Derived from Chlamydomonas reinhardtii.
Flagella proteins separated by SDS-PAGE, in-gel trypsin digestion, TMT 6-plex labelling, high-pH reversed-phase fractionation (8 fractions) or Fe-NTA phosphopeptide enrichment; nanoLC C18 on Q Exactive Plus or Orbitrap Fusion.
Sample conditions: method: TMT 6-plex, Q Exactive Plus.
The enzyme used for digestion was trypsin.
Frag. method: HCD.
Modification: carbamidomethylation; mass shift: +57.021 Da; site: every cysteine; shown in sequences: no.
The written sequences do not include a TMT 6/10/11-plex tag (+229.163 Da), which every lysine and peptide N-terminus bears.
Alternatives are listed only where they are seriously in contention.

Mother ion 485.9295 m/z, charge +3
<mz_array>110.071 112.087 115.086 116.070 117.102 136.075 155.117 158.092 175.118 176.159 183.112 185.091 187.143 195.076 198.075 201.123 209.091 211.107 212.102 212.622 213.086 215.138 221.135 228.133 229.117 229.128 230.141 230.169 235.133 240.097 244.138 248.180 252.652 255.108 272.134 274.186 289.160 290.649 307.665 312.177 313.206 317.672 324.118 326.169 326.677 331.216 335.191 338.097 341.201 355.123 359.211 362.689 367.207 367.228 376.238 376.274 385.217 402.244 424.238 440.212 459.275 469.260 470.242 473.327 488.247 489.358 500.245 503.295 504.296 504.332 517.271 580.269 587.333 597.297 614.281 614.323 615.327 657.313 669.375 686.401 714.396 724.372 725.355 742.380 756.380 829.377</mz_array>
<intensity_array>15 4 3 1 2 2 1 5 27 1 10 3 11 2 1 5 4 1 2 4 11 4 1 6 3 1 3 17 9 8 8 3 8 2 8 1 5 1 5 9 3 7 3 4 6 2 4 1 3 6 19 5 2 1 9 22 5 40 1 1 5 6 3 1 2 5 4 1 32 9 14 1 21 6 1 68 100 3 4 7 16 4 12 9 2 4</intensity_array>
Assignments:
y1 +R	175.118
y2 +N	289.160
y3 +L	402.244
y4 +D	517.271
y5 +P	614.323
y5++	307.665
y6 +Q	742.380
b1 +E	359.211
b3 +QQ	615.327
b4 +V	714.396
y1-NH3	158.092
y2-NH3	272.134
y3-NH3	385.217
y4-NH3	500.245
y5-NH3	597.297
y6-H2O	724.372
y6-NH3	725.355
y6-H2O++	362.689
b2-H2O	469.260
b2-NH3	470.242
a1	331.216
a2	459.275
a3	587.333
a4	686.401
int(PD-CO)	185.091
int(DL-CO)	201.123
int(PD)	213.086
int(QV)	228.133
int(DL)	229.117
int(PDL)	326.169
int(VQPD)	440.212
immonium R-NH3	112.087
cleaved tag	230.169
Ranked matches: {"EQQVQPDLNR": "secure"}
Mods: only the fixed ones; Monoisotopic mass: 1454.7680 Da; Error: -0.9 ppm; Intensity explained: 64%; Cleavages seen: 8 of 9; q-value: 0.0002; Neutral mass: 1454.767 Da; Residues whose order the peaks leave open: none